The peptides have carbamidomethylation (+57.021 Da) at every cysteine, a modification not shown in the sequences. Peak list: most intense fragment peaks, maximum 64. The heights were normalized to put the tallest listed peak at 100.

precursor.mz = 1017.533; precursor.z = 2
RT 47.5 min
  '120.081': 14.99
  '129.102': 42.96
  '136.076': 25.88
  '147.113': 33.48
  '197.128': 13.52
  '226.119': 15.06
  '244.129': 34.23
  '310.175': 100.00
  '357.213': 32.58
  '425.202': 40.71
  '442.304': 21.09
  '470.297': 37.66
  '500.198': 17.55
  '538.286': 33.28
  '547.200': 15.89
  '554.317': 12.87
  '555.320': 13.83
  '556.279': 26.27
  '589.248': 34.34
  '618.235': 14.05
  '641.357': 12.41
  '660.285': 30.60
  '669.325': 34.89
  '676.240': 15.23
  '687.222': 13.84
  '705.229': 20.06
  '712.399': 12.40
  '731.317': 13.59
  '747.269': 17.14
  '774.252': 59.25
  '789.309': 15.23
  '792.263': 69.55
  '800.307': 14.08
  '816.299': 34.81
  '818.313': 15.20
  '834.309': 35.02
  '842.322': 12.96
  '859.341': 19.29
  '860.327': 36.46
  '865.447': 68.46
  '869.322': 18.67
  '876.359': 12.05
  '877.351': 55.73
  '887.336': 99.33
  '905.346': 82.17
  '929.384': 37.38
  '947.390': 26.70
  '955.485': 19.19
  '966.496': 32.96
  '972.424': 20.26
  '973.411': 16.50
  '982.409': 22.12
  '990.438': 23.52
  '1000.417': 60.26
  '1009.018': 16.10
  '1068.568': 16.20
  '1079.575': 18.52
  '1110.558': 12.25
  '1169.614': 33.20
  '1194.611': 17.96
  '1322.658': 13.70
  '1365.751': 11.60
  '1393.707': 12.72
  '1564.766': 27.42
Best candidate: KDLIGNAQDITPVMLDYK
P(correct): 0.99
Mods: none
Chemical formula: C90H148N22O29S
Calculated monoisotopic mass: 2033.0503 Da
Share of listed intensity explained: 42%
Bonds covered: 14 of 17
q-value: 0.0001
Residues the ladder does not order: K1-D2, G5-N6, P12-V13
Peak assignments:
310.175 y2
865.447 y7
129.102 y1-H2O
425.202 y3
470.297 b4
669.325 y5
244.129 b2
147.113 y1
538.286 y4
1169.614 b11
966.496 y8
357.213 b3
1564.766 y14
556.279 int PVMLD
136.076 Imm-Y
442.304 a4
955.485 b9
1079.575 y9
1194.611 y10
1068.568 b10
1009.018 precursor-NH3²⁺
226.119 b2-H2O
1322.658 y11
1393.707 y12
641.357 b6
712.399 b7

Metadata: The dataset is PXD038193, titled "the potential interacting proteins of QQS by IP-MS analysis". Sample organism: Arabidopsis thaliana. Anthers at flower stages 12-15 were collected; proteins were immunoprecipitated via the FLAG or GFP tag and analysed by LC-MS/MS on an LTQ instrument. Recorded for this sample: material: anthers; time: flower stage 12-15; genotype: wild type; extract: anti-FLAG immunoprecipitation. Protease used: trypsin. Mass spectrometer: LTQ. Fragmentation method: HCD.